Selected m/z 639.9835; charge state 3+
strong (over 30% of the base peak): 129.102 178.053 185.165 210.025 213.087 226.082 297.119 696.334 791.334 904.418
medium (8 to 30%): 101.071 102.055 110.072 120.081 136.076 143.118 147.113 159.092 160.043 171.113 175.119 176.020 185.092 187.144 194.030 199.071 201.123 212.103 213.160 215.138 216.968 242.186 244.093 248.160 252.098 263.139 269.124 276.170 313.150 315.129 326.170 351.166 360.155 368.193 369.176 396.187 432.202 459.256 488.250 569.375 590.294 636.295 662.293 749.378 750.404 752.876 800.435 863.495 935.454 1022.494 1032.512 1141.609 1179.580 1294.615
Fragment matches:
mz,ion
175.12,y1
432.20,y3
662.29,y5
791.33,y6
904.42,y7
1032.51,y8
1179.58,y9
590.29,y9++
1294.62,y10
696.33,y11++
752.88,y12++
244.09,b2
315.13,b3
226.08,b2-H2O
297.12,b3-H2O
396.19,b4-H2O
102.06,a1
326.17,internal LPD
360.16,internal PDF
488.25,internal PDFK
120.08,immonium F
Leading candidate: ENAVLPDFKLETEC[+57.0215]PR (0.99)
Modified residues: carbamidomethylation on C14
Elemental formula: C83H132N22O28S
Theoretical neutral mass: 1916.9302 Da
Precursor error: -0.8 ppm
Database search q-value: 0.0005

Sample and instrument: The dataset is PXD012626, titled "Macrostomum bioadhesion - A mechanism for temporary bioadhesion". Species: Macrostomum lignano. Sample conditions: strain: DV1; material: adhesive footprints. Protease for the digest: trypsin. MS/MS on Q Exactive, fragmentation by HCD.